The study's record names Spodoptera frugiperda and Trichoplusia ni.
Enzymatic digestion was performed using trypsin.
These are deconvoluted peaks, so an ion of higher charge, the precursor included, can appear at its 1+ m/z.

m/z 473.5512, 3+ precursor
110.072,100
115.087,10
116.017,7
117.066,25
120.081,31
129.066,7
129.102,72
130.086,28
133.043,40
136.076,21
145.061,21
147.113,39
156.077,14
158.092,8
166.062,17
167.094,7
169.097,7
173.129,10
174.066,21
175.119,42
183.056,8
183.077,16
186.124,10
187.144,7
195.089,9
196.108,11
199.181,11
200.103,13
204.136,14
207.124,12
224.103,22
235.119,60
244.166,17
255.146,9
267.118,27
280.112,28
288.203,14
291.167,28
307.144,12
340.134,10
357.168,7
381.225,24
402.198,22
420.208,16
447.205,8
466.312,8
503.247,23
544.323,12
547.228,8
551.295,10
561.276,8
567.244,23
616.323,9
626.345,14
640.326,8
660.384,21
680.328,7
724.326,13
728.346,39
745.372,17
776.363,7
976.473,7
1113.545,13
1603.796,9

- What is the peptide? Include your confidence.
  GSPHSLC[Carbamidomethyl]LM[Oxidation]ESGK - confident, 99%

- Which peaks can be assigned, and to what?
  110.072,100 [H immonium]
115.087,10 [none]
116.017,7 [none]
117.066,25 [a2]
120.081,31 [none]
129.066,7 [none]
129.102,72 [y1-H2O]
130.086,28 [y1-NH3]
133.043,40 [C(cam) immonium]
136.076,21 [none]
145.061,21 [b2]
147.113,39 [y1]
156.077,14 [none]
158.092,8 [none]
166.062,17 [none]
167.094,7 [none]
169.097,7 [none]
173.129,10 [none]
174.066,21 [none]
175.119,42 [none]
183.056,8 [none]
183.077,16 [none]
186.124,10 [y2-H2O]
187.144,7 [none]
195.089,9 [none]
196.108,11 [none]
199.181,11 [none]
200.103,13 [none]
204.136,14 [y2]
207.124,12 [none]
224.103,22 [b3-H2O]
235.119,60 [none]
244.166,17 [none]
255.146,9 [none]
267.118,27 [none]
280.112,28 [none]
288.203,14 [none]
291.167,28 [y3]
307.144,12 [none]
340.134,10 [none]
357.168,7 [none]
381.225,24 [none]
402.198,22 [y4-H2O]
420.208,16 [y4]
447.205,8 [none]
466.312,8 [none]
503.247,23 [y5-CH4SO]
544.323,12 [none]
547.228,8 [none]
551.295,10 [none]
561.276,8 [b6-H2O]
567.244,23 [y5]
616.323,9 [none]
626.345,14 [none]
640.326,8 [none]
660.384,21 [none]
680.328,7 [y6]
724.326,13 [none]
728.346,39 [none]
745.372,17 [none]
776.363,7 [y7-CH4SO]
976.473,7 [y9-CH4SO]
1113.545,13 [none]
1603.796,9 [none]

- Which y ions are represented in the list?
  y1, y2, y3, y4, y5 and y6.

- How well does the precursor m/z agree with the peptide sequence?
  A theoretical m/z of 473.5516 puts the error at -0.9 ppm.

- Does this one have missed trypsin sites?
  It has none.

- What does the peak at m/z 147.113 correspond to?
  The ion y1 gives the peak at m/z 147.113; it corresponds to the last residue (K), charge 1+.